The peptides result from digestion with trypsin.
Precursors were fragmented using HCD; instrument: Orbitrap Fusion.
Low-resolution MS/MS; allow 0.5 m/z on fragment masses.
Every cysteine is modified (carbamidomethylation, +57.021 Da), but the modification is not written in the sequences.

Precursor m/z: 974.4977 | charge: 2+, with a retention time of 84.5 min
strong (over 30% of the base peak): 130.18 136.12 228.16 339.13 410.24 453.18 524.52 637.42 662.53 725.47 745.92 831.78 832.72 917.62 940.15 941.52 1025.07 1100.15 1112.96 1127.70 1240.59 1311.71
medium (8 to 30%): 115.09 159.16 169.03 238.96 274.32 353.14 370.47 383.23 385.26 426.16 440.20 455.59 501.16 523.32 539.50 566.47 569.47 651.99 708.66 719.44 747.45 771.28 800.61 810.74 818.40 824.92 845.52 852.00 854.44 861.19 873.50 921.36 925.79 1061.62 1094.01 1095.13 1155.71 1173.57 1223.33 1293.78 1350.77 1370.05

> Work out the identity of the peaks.
- y3 +HAR, 383.23
- y4 +G, 440.20
- y7 +GLD, 725.47
- y8 +E, 854.44
- y9 +S, 941.52
- y11 +GE, 1127.70
- y12 +L, 1240.59
- y13 +A, 1311.71
- y17^2, 832.72
- y18^2 +G, 861.19
- y19^2 +L, 917.62
- b1 +[+43.0058]-A, 115.09
- b2 +L, 228.16
- b5 +GPA, 453.18
- b6 +A, 524.52
- b7 +I, 637.42
- b18^2 or y18-H2O^2, 852.00

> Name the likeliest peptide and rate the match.
- [+43.0058]-ALGPAAIALGESEGLDGHAR | probable, 90%

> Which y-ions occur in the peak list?
y3, y4, y7, y8, y9, y11, y12, y13, y17, y18 and y19.

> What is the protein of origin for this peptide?
Histidinol dehydrogenase (hisD, A0AAX3WNW1), residues 404 to 423.

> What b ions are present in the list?
b1, b2, b5, b6 and b7.